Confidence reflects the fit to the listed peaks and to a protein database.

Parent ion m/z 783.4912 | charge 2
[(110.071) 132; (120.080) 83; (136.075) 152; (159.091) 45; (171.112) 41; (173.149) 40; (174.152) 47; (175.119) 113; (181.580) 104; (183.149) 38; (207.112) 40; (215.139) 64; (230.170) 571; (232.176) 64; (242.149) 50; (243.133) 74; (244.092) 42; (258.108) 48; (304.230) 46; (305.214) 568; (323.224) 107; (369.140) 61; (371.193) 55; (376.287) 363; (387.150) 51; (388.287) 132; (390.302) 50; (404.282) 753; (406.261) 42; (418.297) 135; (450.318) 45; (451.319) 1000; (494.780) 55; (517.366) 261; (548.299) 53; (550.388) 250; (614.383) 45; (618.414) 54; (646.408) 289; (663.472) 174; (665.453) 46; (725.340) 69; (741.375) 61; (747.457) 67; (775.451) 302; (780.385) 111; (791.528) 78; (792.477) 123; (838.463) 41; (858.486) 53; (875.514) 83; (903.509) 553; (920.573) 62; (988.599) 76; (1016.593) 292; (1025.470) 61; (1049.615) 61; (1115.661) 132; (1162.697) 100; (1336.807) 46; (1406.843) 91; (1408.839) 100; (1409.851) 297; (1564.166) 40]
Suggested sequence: [TMTpro]-VLEEQLVK[TMTpro] - 0.99
Modifications: a TMTpro tag on the N-terminus and a TMTpro tag on K8
Chemical formula: C59[13C]14H126N12[15N]4O20
Calculated mass: 1564.9685 Da
Error: -0.4 ppm
Cleavages seen: 7 of 7
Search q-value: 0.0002
Neutral mass: 1564.968 Da
Peak annotations:
215.139 → internal-LE-CO
242.149 → internal-QL
243.133 → internal-LE
258.108 → internal-EQ
305.214 → intact tag
369.140 → internal-EEQ-H2O
371.193 → internal-EQL
376.287 → a1
387.150 → internal-EEQ
404.282 → b1
451.319 → y1
517.366 → b2
550.388 → y2
618.414 → a3
646.408 → b3
663.472 → y3
747.457 → a4
775.451 → b4
791.528 → y4
875.514 → a5
903.509 → b5
920.573 → y5
988.599 → a6
1016.593 → b6
1049.615 → y6
1115.661 → b7
1162.697 → y7

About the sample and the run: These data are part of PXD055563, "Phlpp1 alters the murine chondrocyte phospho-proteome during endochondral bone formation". Taxonomy: Mus musculus. Sample conditions: material: chondrocytes; extract: total protein (unenriched); fraction: 04. The sample was digested using trypsin. Acquisition was done on Orbitrap Fusion Lumos.